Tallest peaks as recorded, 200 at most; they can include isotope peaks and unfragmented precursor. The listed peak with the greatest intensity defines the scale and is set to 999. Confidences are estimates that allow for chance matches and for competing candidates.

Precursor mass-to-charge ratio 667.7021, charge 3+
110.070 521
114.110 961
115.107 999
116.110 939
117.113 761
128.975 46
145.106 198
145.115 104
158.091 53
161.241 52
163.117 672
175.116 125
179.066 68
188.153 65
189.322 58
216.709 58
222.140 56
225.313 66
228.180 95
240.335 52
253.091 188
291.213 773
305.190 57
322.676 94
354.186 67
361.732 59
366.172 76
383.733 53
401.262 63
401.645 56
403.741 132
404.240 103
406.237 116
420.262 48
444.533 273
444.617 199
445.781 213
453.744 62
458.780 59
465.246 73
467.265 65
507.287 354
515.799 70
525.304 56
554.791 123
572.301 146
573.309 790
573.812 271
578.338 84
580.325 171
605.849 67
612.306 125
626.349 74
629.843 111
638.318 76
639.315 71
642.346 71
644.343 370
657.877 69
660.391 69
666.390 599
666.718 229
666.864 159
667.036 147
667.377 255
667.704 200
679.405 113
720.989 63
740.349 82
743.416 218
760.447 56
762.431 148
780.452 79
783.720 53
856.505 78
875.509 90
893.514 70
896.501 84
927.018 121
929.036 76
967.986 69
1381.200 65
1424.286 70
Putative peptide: (itraq4)-HANIVTLHDIVHTDK(itraq4) [good, 90%]
Modifications: an iTRAQ 4-plex tag on the N-terminus and an iTRAQ 4-plex tag on K15 | Chemical formula: C83[13C]6H145N25[15N]2O25 | Monoisotopic mass: 2000.1047 Da | Share of listed intensity explained: 59% | Backbone bonds with an ion: 11 of 14 | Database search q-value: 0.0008 | Taxon: Homo sapiens | Precursor neutral mass: 2000.084 Da
Explained peaks:
291.213	y1
406.237	y2
507.287	y3
644.343	y4
322.676	y4²⁺
743.416	y5
856.505	y6
554.791	y8²⁺
580.325	b4
679.405	b5
780.452	b6
893.514	b7
515.799	b8²⁺
573.309	b9²⁺
629.843	b10²⁺
626.349	y4-H2O
762.431	b6-H2O
875.509	b7-H2O
667.704	prec³⁺
253.091	HD internal
366.172	LHD internal
465.246	HDIV internal
110.070	imm(H)
114.110	tag reporter
115.107	tag reporter
116.110	tag reporter
117.113	tag reporter
573.812	b9²⁺ 13C

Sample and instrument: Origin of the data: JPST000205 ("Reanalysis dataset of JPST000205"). The sample derives from Homo sapiens. Recorded for this sample: strain: HCT116; material: cells; health: colorectal cancer; itraq mix: metastatic clone (116, 117) vs non-metastatic parent clone (114, 115). Digestion: trypsin. Mass spectrometer used: LTQ Orbitrap Velos.